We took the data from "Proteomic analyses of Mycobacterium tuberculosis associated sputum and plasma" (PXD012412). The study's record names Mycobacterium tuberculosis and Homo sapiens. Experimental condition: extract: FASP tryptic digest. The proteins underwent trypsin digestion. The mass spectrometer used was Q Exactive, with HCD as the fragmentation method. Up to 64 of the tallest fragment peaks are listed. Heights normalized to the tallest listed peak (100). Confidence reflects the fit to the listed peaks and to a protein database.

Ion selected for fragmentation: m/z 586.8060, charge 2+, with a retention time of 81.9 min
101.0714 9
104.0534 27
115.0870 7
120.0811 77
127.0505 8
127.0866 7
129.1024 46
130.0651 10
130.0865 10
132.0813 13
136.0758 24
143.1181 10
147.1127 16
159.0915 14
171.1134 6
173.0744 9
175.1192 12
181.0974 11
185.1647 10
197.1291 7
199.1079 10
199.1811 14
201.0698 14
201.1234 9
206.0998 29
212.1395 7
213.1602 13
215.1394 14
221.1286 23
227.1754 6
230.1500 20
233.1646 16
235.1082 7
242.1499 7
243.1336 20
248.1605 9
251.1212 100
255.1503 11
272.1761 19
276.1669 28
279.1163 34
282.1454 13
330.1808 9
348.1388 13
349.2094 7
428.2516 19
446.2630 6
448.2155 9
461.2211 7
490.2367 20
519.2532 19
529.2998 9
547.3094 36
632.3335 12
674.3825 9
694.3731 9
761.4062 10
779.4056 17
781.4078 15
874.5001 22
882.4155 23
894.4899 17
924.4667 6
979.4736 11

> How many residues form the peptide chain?
Residues: 10.

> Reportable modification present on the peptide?
No modifications to list.

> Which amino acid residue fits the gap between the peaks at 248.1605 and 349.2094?
Between the peaks lies a gap of 101.0489, matching threonine (T), for which the residue mass is 101.0477.

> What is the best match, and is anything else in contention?
MFLSFPTTKT, 0.99

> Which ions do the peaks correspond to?
ion	m/z
y2	248.1605
y3	349.2094
y5	547.3094
y6	694.3731
y7	781.4078
y8	894.4899
b2	279.1163
y2-H2O	230.1500
y5-H2O	529.2998
b4-H2O	461.2211
a2	251.1212
internal-PTTK	428.2516
immonium M	104.0534
immonium F	120.0811

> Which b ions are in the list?
b2.

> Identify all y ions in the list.
y2, y3, y5, y6, y7 and y8.

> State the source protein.
Hemoglobin subunit alpha (HBA1, P69905, Homo sapiens), residues 33 to 42 (shared; other genes: 1).

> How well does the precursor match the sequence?
Using the theoretical m/z of 586.8046, one obtains an error of +2.3 ppm.